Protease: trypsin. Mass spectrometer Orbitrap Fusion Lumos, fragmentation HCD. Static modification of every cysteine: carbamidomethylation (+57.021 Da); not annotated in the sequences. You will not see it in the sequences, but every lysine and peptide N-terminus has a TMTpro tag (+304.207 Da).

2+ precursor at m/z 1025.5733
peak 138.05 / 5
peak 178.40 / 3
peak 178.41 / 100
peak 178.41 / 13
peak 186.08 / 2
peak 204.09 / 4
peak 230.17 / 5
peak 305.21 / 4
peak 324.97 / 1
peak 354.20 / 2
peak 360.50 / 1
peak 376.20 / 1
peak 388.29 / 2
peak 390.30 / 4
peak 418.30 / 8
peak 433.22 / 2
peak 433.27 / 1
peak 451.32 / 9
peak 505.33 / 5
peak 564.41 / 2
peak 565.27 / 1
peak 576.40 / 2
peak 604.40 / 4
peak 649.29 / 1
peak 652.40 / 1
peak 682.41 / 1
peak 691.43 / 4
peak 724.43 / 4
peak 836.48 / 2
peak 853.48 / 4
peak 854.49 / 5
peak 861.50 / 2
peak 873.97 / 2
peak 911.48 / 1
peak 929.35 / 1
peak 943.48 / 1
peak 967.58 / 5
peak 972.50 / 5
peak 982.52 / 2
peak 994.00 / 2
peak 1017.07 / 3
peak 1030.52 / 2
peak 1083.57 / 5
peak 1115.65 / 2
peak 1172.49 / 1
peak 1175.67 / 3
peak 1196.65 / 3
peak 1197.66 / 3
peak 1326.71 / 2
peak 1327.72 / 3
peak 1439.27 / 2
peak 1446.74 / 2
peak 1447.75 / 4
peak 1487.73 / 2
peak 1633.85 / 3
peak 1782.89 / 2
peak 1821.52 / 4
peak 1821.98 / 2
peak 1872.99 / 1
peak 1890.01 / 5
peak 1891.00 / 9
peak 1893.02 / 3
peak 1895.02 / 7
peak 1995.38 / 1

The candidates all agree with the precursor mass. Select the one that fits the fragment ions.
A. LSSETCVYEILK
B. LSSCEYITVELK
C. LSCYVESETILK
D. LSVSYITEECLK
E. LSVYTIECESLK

(D)

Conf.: 99%
Assigned peaks:
* 305.21 = whole tag
* 390.30 = a1
* 418.30 = b1
* 451.32 = y1
* 505.33 = b2
* 564.41 = y2
* 576.40 = a3
* 604.40 = b3
* 691.43 = b4
* 724.43 = y3
* 836.48 = b5-H2O
* 853.48 = y4
* 854.49 = b5
* 967.58 = b6
* 982.52 = y5
* 1017.07 = p-NH3²⁺
* 1083.57 = y6
* 1196.65 = y7
* 1197.66 = y7 13C
* 1326.71 = b9
* 1327.72 = b9 13C
* 1446.74 = y9